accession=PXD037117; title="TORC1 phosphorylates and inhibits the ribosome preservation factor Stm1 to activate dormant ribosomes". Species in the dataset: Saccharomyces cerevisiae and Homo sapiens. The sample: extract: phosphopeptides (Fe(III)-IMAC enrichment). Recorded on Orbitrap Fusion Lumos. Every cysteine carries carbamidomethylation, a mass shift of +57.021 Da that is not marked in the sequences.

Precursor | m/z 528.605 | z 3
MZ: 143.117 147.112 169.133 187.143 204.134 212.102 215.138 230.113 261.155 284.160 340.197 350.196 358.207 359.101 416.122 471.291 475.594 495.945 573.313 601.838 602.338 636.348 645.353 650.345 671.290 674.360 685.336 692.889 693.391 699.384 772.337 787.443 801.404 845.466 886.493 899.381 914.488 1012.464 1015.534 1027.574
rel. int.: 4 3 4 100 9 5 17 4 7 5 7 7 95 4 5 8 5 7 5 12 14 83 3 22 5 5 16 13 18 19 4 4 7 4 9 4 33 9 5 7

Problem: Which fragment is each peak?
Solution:
m/z 147.11: y1
m/z 187.14: a2
m/z 204.13: y2
m/z 212.10: int PGG
m/z 215.14: b2
m/z 261.16: y3
m/z 284.16: b3-H3PO4
m/z 340.20: y4-H2O
m/z 350.20: y7++
m/z 358.21: y4
m/z 471.29: y5
m/z 495.95: parent-H3PO4+++
m/z 601.84: y11++
m/z 602.34: y11++ 13C
m/z 636.35: y12-H3PO4++
m/z 674.36: b6-H3PO4
m/z 685.34: y12++
m/z 692.89: y13-H3PO4++
m/z 693.39: y13-H3PO4++ 13C
m/z 699.38: y7
m/z 772.34: b6
m/z 787.44: b7-H3PO4
m/z 1015.53: b9-H3PO4

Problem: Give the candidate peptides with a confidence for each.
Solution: TLS(ph)FSRIPMIPGGK
Probability: 95%
Next best: none close

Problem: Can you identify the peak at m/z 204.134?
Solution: What appears at m/z 204.134 is y2, namely the last 2 residues (GK), charge 1+.

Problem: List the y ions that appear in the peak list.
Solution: y1, y2, y3, y4, y5, y7, y11 and y12.